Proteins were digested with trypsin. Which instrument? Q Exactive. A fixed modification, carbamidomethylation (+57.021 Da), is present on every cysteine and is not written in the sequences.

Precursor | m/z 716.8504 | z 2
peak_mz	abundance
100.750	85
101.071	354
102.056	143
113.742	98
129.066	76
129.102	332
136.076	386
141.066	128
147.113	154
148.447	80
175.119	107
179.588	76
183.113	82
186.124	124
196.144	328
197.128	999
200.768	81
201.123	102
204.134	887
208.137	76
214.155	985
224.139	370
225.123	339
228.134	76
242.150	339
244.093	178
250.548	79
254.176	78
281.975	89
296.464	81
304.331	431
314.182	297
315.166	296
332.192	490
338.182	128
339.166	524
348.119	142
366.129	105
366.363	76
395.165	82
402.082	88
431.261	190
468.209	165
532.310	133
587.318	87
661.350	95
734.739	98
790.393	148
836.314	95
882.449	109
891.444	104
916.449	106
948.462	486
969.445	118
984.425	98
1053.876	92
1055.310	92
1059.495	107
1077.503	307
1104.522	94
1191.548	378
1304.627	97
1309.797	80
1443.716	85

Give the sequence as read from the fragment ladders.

The precursor ion at m/z 716.8504 carries charge 2+, so its neutral mass is 1431.686 Da.

Starting from water plus a proton (19.018), the y series reads from the C-terminus:
y1 147.113: +128.095 = K
y2 204.134: +57.021 = G
y3 332.192: +128.058 = Q
y4 431.261: +99.069 = V
y5 532.310: +101.049 = T
y6 661.350: +129.040 = E
y7 790.393: +129.043 = E
y8 891.444: +101.051 = T
y9 948.462: +57.018 = G
y10 1077.503: +129.041 = E
y11 1191.548: +114.045 = N
y12 1304.627: +113.079 = L/I
Final y -> MH+: 128.07 = Q

The matched sequence, QLNEGTEETVQGK, has a theoretical mass of 1431.684 Da. Telling L from I takes more than these masses.

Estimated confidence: 99%
Ions assigned:
a2 214.155
y2 204.134
b3-NH3 339.166
y3 332.192
y9 948.462
y11 1191.548
b2-H2O 224.139
a1 101.071
b2 242.150
b2-NH3 225.123
y1-H2O 129.102
y10 1077.503
y3-H2O 314.182
y3-NH3 315.166
y4 431.261
int NE 244.093
b4-NH3 468.209
y1 147.113
y7 790.393
E immonium 102.056
y5 532.310
b3-H2O 338.182
y2-H2O 186.124
y10-H2O 1059.495
y8 891.444
int TV 201.123
b9-H2O 984.425
y12 1304.627
y6 661.350
int TV-H2O 183.113
int LN 228.134